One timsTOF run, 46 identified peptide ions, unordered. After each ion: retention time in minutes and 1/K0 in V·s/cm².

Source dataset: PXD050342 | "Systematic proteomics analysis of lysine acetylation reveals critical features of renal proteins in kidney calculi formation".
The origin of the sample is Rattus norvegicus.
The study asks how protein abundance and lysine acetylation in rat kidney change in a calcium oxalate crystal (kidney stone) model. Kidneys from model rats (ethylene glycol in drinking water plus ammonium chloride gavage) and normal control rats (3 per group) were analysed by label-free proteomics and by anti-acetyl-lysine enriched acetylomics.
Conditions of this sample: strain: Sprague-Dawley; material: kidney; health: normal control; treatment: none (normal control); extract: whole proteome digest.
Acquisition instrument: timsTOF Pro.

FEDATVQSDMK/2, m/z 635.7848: 21.5 min, 1/K0 0.954
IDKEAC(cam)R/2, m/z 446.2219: 6.2 min, 1/K0 0.830
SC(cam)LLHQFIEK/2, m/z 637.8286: 40.1 min, 1/K0 0.994
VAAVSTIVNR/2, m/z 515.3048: 27.1 min, 1/K0 0.859
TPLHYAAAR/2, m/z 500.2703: 11.1 min, 1/K0 0.867
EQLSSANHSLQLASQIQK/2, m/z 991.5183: 35.6 min, 1/K0 1.209
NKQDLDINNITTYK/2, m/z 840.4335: 35.0 min, 1/K0 1.088
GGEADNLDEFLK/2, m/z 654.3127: 55.4 min, 1/K0 0.963
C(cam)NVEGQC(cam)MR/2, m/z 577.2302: 8.9 min, 1/K0 0.904
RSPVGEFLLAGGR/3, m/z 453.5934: 49.6 min, 1/K0 0.813
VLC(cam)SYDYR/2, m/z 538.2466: 21.6 min, 1/K0 0.889
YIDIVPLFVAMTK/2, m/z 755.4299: 84.8 min, 1/K0 1.034
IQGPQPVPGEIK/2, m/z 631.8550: 30.3 min, 1/K0 0.961
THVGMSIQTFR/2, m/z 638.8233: 32.4 min, 1/K0 0.958
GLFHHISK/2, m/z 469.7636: 9.8 min, 1/K0 0.854
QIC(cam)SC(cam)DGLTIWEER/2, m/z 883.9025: 58.0 min, 1/K0 1.093
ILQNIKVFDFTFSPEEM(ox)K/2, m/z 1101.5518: 80.0 min, 1/K0 1.259
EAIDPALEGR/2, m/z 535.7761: 26.3 min, 1/K0 0.870
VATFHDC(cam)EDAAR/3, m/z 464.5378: 11.3 min, 1/K0 0.779
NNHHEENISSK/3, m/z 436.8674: 5.2 min, 1/K0 0.759
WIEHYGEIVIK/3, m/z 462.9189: 48.6 min, 1/K0 0.771
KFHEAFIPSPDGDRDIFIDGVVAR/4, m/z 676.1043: 63.1 min, 1/K0 0.967
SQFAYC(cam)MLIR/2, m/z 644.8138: 61.9 min, 1/K0 0.957
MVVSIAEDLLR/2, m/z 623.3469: 76.2 min, 1/K0 0.959
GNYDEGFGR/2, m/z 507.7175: 17.4 min, 1/K0 0.859
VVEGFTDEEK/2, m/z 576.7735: 20.1 min, 1/K0 0.928
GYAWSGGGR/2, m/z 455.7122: 18.6 min, 1/K0 0.818
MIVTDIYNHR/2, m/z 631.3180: 35.6 min, 1/K0 0.984
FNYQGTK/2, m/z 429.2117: 11.3 min, 1/K0 0.796
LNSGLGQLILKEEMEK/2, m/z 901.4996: 60.9 min, 1/K0 1.200
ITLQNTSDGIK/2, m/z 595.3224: 25.3 min, 1/K0 0.956
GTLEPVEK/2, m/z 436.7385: 13.5 min, 1/K0 0.794
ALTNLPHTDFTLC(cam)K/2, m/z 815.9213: 50.3 min, 1/K0 1.092
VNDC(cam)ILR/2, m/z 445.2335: 20.8 min, 1/K0 0.807
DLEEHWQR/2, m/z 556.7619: 18.9 min, 1/K0 0.912
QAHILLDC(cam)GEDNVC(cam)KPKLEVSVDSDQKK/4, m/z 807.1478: 43.0 min, 1/K0 1.056
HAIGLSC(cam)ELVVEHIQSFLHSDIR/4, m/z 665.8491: 78.9 min, 1/K0 0.954
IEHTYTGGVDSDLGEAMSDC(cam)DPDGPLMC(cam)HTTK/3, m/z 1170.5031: 52.2 min, 1/K0 1.156
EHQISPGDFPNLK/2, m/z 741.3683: 39.9 min, 1/K0 1.021
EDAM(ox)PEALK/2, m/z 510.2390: 23.2 min, 1/K0 0.863
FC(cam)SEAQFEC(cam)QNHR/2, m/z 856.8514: 17.0 min, 1/K0 1.091
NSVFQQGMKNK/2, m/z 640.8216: 12.7 min, 1/K0 0.997
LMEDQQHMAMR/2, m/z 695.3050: 16.8 min, 1/K0 0.986
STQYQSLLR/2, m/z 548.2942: 32.4 min, 1/K0 0.899
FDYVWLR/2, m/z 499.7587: 64.9 min, 1/K0 0.876
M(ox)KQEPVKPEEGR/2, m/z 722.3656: 7.4 min, 1/K0 0.988